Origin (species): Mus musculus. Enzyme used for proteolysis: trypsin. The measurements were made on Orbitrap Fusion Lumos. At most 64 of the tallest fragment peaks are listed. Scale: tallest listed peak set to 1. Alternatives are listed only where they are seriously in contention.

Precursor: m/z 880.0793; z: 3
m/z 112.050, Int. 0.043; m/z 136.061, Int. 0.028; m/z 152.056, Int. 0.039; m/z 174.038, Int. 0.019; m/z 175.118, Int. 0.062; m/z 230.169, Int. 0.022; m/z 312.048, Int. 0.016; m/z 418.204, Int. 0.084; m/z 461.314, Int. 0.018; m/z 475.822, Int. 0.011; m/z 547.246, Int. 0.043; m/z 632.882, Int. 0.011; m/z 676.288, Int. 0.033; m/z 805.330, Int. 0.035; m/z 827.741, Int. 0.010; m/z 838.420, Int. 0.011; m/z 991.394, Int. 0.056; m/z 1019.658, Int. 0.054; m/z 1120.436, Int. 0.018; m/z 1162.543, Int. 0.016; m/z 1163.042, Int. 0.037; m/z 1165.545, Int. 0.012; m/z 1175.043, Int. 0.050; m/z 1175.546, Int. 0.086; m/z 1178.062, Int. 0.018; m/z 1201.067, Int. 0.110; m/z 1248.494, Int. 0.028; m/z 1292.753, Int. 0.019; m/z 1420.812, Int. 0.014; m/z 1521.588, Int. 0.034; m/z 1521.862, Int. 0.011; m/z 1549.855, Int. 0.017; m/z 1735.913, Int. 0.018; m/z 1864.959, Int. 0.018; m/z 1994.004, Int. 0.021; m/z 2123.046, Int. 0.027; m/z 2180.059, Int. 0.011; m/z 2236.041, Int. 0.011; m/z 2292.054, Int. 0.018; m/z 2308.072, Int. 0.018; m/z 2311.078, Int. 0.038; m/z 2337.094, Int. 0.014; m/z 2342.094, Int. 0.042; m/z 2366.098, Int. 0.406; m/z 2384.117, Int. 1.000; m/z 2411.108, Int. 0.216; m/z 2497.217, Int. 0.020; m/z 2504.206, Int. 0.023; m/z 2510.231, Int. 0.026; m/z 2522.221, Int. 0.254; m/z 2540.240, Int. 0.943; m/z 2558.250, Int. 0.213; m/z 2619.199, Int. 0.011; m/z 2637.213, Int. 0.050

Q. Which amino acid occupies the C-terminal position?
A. Arginine [R].

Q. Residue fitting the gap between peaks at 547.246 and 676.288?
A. With a residue mass of 129.043, glutamate (E) matches the gap of 129.042.

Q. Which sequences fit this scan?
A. [TMTpro]-RK[TMTpro]GS[Phospho]GSEQEGEEEEGGER
Confidence in the match: 90%
Competing matches: [TMTpro]-RK[TMTpro]GSGS[Phospho]EQEGEEEEGGER [5%]
The peaks do not settle the modification site.

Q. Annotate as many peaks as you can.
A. 418.204 is y4 | 175.118 is y1 | 991.394 is y9 | 1019.658 is b4-98 | 547.246 is y5 | 805.330 is y7 | 1521.588 is y14 | 676.288 is y6 | 1248.494 is y11 | 2123.046 is b14-98 | 1994.004 is b13-98 | 1292.753 is b7-98 | 1864.959 is b12-98 | 1735.913 is b11-98 | 1120.436 is y10 | 461.314 is b1 | 1549.855 is b9-98 | 1420.812 is b8-98 | 475.822 is b3^2 | 2180.059 is b15-98

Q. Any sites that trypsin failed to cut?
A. Count: 2. Location: after R1 and K2.